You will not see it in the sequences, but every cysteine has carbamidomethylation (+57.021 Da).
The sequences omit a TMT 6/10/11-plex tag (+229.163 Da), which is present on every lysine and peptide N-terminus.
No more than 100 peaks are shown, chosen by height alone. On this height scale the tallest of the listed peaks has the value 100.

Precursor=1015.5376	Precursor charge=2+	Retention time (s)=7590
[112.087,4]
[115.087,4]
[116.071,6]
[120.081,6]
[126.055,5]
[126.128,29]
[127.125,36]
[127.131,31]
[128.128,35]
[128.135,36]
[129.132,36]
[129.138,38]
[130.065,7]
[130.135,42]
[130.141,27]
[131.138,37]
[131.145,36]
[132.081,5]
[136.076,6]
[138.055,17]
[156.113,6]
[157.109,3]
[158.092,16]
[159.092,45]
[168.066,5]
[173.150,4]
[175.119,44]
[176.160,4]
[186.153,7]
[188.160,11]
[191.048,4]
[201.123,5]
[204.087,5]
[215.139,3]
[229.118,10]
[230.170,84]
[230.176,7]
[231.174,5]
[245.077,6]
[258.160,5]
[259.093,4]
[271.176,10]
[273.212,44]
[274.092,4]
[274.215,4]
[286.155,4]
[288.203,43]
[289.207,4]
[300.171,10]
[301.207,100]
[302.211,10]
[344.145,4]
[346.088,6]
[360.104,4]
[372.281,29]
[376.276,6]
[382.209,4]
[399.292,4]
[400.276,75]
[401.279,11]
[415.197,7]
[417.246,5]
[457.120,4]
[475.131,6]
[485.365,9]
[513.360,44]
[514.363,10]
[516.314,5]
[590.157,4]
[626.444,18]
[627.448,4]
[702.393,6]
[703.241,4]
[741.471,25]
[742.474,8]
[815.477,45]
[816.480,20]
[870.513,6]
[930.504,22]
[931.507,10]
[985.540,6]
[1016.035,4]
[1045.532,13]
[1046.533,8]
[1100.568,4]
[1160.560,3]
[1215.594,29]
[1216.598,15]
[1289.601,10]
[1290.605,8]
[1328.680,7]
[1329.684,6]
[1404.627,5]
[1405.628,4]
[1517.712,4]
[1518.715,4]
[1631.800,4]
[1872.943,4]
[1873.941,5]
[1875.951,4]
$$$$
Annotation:
112.087: immonium R-NH3
126.128: reporter ion
127.125: reporter ion
127.131: reporter ion
128.128: reporter ion
128.135: reporter ion
129.132: reporter ion
129.138: reporter ion
130.135: reporter ion
130.141: reporter ion
131.138: reporter ion
131.145: reporter ion
157.109: y1-H2O+
158.092: y1-NH3+
159.092: immonium W
175.119: y1+
201.123: internal LD-CO
229.118: internal LD
230.170: whole tag
231.174: whole tag isotope
245.077: internal DE
258.160: internal WV-CO
271.176: y2-NH3+
273.212: a1+
274.215: a1+ isotope
286.155: internal WV
288.203: y2+
289.207: y2+ isotope
300.171: internal LW
301.207: b1+
302.211: b1+ isotope
344.145: internal DDL
346.088: internal DDD
360.104: internal DED
372.281: a2+
400.276: b2+
401.279: b2+ isotope
415.197: internal DLW
417.246: y3+
475.131: internal DEDD
485.365: a3+
513.360: b3+
514.363: b3+ isotope
516.314: y4+
626.444: b4+
627.448: b4+ isotope
702.393: y5+
741.471: b5+
742.474: b5+ isotope
815.477: y6+
816.480: y6+ isotope
870.513: b6+
930.504: y7+
931.507: y7+ isotope
985.540: b7+
1045.532: y8+
1046.533: y8+ isotope
1100.568: b8+
1160.560: y9+
1215.594: b9+
1216.598: b9+ isotope
1289.601: y10+
1290.605: y10+ isotope
1328.680: b10+
1329.684: b10+ isotope
1404.627: y11+
1405.628: y11+ isotope
1517.712: y12+
1518.715: y12+ isotope
Suggested sequence: AVLLDEDDDLWVELR
Estimated confidence: 99%
Lower-ranked matches: none
Modifications: only the fixed ones
Chemical formula: C88[13C]4H145N20[15N]O30
Organism: Homo sapiens
Neutral mass: 2029.061 Da
Order not shown by the fragments: none

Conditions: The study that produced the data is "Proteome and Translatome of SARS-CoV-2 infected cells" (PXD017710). The sample is from Homo sapiens. The protease here was trypsin. For these measurements the instrument was Q Exactive HF and fragmentation was done by HCD.